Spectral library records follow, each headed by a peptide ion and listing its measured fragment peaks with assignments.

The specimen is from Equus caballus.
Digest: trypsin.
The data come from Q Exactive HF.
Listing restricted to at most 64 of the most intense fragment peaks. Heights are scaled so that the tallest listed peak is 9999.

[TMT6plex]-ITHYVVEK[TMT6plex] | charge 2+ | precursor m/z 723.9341
(110.072 2242) imm H
(136.076 529) imm Y
(155.126 265)
(156.123 333)
(158.136 492)
(159.133 366)
(169.097 286)
(173.149 556)
(175.119 258)
(176.160 672)
(186.153 332)
(188.160 562)
(213.052 261)
(229.167 369)
(230.170 9999) tag ion
(235.119 385)
(239.114 1036) internal TH
(248.181 3200)
(249.087 362)
(273.134 414) internal HY-28
(280.141 310)
(301.129 535) internal HY
(315.259 2479) a1
(332.124 925)
(335.134 256)
(343.254 3103) b1
(350.134 455)
(365.238 346)
(376.275 2710) y1
(400.276 438)
(402.177 931) internal THY
(416.306 344) a2
(426.291 314) b2-18
(433.297 321)
(444.302 2187) b2
(489.359 614)
(492.250 447)
(501.245 423) internal THYV
(505.318 1731) y2
(537.334 275)
(553.366 780) a3
(581.361 2311) b3
(604.386 2527) y3
(637.302 539)
(690.434 318)
(703.454 2422) y4
(714.935 373) precursor-18^2+
(716.429 617) a4
(736.318 281)
(744.423 1942) b4
(843.492 1377) b5
(866.518 2418) y5
(886.441 266)
(942.561 770) b6
(983.493 463)
(1003.577 1251) y6
(1071.602 536) b7
(1089.616 255)
(1104.625 1560) y7
(1217.708 498)
(1271.724 265)
(1288.744 1193)
(1289.745 2031)
(1291.754 1589)
Posterior probability: 99%

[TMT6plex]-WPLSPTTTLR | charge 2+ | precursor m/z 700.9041
(110.072 251)
(158.092 348) y1-17
(169.134 188)
(173.150 640)
(175.119 2092) y1
(175.156 281)
(176.160 595)
(181.097 162)
(183.149 767) internal PL-28
(185.092 241) internal SP
(186.153 394)
(188.160 526)
(197.129 204) internal TL-18
(211.144 507) internal PL
(213.517 731)
(213.525 350)
(215.139 173) internal TL
(229.166 579)
(229.186 309)
(230.170 9999) tag ion
(235.119 335)
(264.134 327)
(271.176 386) y2-17
(282.145 257)
(287.191 163)
(288.203 226) y2
(298.176 461) internal PLS
(357.213 165)
(372.224 177) y3-17
(376.276 286)
(383.193 212)
(387.251 175)
(388.254 3027) a1
(416.249 4221) b1
(488.776 176)
(490.298 242) y4
(496.278 210) internal PLSPT
(504.335 698)
(579.314 199)
(622.403 173)
(626.387 490) b3
(671.373 332) y6-17
(678.894 437)
(688.398 743) y6
(695.408 217) b4-18
(713.419 1184) b4
(738.446 387)
(758.403 171) y7-17
(775.432 806) y7
(888.518 422) y8
(911.512 191) b6
(941.541 752)
(967.557 216) y9-18
(968.543 323) y9-17
(985.568 7128) y9
(1012.567 164) b7
(1095.604 179) b8-18
(1171.651 842)
(1199.659 162)
(1225.669 172)
(1226.674 268)
(1242.685 945)
(1243.683 1774)
(1245.694 1310)
Posterior probability: 99%

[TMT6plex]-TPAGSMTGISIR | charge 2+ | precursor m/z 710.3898
(112.087 383) imm R-17
(120.081 416)
(141.102 557) internal PA-28
(158.092 786) y1-17
(169.097 491) internal PA
(173.128 959) internal IS-28
(173.150 1311)
(175.108 429)
(175.119 4382) y1
(175.156 698)
(176.160 1516)
(186.153 568)
(188.160 779)
(201.123 596) internal IS
(213.151 819)
(226.119 359) internal PAG
(230.170 9999) tag ion
(248.181 524)
(258.144 336) internal GIS
(259.197 632)
(271.176 544) y2-17
(276.155 368)
(287.191 2553)
(287.227 325)
(288.204 449) y2
(303.223 5546) a1
(313.150 542) internal PAGS
(313.207 549)
(331.218 6884) b1
(358.208 668) y3-17
(375.235 468) y3
(429.222 318)
(499.307 587) b3
(545.339 500) y5
(556.329 329) b4
(584.249 342)
(602.260 435)
(643.361 1046) b5
(646.386 507) y6
(647.347 597)
(647.408 2749)
(688.383 1246)
(701.389 735) precursor-18^2+
(774.402 509) b6
(777.430 346) y7
(864.460 397) y8
(875.450 525) b7
(921.482 1307) y9
(932.472 1645) b8
(992.519 1088) y10
(1045.552 713) b9
(1071.560 649) y11-18
(1089.572 8354) y11
(1132.589 405) b10
(1146.591 496)
(1190.619 948)
(1218.635 354)
(1219.628 373)
(1220.633 439)
(1245.642 336)
(1261.657 1285)
(1262.657 2420)
(1264.664 2323)
(1265.665 2802)
Posterior probability: 99%